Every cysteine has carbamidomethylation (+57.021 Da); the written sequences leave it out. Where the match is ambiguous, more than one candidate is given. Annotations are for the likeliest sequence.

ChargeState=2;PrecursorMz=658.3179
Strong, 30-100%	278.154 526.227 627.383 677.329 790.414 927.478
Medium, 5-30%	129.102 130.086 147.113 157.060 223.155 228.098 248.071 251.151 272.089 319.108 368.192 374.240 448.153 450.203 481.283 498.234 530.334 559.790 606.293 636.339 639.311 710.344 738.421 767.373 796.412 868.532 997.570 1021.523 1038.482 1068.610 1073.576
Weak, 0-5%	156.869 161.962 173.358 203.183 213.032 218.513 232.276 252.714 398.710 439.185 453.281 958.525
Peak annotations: 129.102 (y1-H2O), 130.086 (y1-NH3), 147.113 (y1), 223.155 (internal-HI-CO), 251.151 (internal-HI), 272.089 (b3-H2O), 278.154 (y2), 450.203 (y4), 498.234 (a5), 526.227 (b5), 606.293 (y6), 639.311 (b6), 677.329 (y7), 710.344 (b7), 767.373 (b8), 790.414 (y8), 927.478 (y9), 1038.482 (b11)
Candidate: DSSVHIAGVGDMK
Est. probability: 0.99
Theoretical neutral mass: 1314.6238 Da; Mass error: -1.9 ppm; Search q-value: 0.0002; Protein: Ribosome biogenesis protein BMS1 homolog (LOC113500257, A0A7E5W8F9); Position in protein: 295-307; Neutral mass: 1314.621 Da; Residues the ladder does not order: D1-V4, G10-D11

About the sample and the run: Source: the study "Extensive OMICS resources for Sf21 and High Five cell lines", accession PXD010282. Organisms in this study: Spodoptera frugiperda and Trichoplusia ni. Experimental condition: strain: High Five; material: cells; extract: tryptic peptides, high pH reversed-phase prefractionated; method: MaxQuant Andromeda peak list, HCD FTMS. Enzyme used for proteolysis: trypsin. Processing: isotope clusters collapsed and converted to charge 1; other peaks left as measured.